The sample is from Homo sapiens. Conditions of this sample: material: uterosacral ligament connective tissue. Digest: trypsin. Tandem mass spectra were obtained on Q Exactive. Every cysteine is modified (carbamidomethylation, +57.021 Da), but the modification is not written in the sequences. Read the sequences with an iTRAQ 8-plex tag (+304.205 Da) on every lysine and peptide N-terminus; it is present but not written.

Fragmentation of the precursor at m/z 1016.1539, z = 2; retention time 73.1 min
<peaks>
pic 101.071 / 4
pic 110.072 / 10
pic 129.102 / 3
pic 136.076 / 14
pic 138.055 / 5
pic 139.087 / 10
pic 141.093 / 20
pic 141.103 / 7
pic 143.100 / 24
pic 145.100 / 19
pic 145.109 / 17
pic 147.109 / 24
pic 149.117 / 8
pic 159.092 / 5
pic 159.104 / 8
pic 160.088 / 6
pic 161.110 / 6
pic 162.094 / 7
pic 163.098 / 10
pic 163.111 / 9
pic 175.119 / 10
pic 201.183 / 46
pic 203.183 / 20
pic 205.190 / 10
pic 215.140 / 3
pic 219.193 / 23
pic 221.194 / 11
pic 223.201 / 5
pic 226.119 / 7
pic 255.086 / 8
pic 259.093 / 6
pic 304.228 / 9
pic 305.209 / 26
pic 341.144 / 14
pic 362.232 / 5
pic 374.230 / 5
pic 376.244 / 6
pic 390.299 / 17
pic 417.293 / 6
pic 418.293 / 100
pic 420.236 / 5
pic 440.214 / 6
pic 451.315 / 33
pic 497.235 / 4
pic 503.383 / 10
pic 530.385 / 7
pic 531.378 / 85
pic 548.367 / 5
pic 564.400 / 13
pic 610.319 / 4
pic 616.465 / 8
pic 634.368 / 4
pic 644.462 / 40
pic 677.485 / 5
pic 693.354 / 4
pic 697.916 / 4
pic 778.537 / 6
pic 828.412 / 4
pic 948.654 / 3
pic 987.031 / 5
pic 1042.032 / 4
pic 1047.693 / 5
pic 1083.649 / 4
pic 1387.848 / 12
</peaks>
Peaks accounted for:
101.071,Q immonium
215.140,int(LT)
226.119,int(PQ)
305.209,intact tag
341.144,int(PQD)
390.299,a1
418.293,b1
440.214,int(PQDV)
451.315,y1
497.235,int(PQDVG)
503.383,a2
531.378,b2
564.400,y2
610.319,int(PQDVGL)
616.465,a3
644.462,b3
677.485,y3
778.537,y4
948.654,y6
1047.693,y7
1387.848,y10
ID: IIIPQDVGLTILK
Estimated confidence: confident
Mods: only the fixed ones
Molecular formula: C81[13C]14H167N21[15N]2O24
Precursor mass error: -1.6 ppm
Bonds covered: 9 of 12
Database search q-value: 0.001
Protein match: Heat shock 70 kDa protein 12A (HSPA12A, O43301)
Species: Homo sapiens